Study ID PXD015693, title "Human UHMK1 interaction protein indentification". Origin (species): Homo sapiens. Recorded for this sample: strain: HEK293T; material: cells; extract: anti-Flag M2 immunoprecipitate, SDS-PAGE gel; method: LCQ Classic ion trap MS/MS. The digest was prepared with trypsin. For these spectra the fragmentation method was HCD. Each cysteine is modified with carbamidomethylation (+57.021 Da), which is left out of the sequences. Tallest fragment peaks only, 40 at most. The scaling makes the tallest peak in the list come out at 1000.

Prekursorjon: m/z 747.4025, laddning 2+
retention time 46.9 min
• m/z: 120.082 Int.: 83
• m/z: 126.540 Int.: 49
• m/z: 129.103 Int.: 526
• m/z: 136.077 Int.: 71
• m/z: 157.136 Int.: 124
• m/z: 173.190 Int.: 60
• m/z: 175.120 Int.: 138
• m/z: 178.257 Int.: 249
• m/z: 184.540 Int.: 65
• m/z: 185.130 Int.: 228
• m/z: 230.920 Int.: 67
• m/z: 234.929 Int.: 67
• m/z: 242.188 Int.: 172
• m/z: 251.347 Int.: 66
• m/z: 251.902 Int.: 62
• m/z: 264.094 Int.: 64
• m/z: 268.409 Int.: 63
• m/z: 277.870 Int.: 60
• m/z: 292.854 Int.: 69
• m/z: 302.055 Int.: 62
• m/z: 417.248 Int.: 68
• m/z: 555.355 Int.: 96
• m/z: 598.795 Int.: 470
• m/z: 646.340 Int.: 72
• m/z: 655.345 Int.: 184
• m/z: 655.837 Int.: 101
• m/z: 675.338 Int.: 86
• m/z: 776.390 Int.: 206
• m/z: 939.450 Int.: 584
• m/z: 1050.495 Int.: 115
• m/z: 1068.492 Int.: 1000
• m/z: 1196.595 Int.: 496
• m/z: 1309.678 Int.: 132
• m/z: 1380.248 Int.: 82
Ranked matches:
* ALIKEYTEEIER, 99%
Mods: none; Elemental formula: C66H108N16O23; Calculated monoisotopic mass: 1492.7773 Da; Error: +8.8 ppm; Bonds covered: 8 of 11; Protein: Kinesin-like protein KIF11 (KIF11, P52732); Protein positions: 373-384; Organism: Homo sapiens; Order taken from the database: A1-L2, I10-E11
Fragment assignments: immonium Y 136.077, a2+ 157.136, y1+ 175.120, b2+ 185.130, int. IK 242.188, y3+ 417.248, b5+ 555.355, y9++ 598.795, y10-H2O++ 646.340, y10++ 655.345, y5+ 675.338, y6+ 776.390, y7+ 939.450, y8-H2O+ 1050.495, y8+ 1068.492, y9+ 1196.595, y10+ 1309.678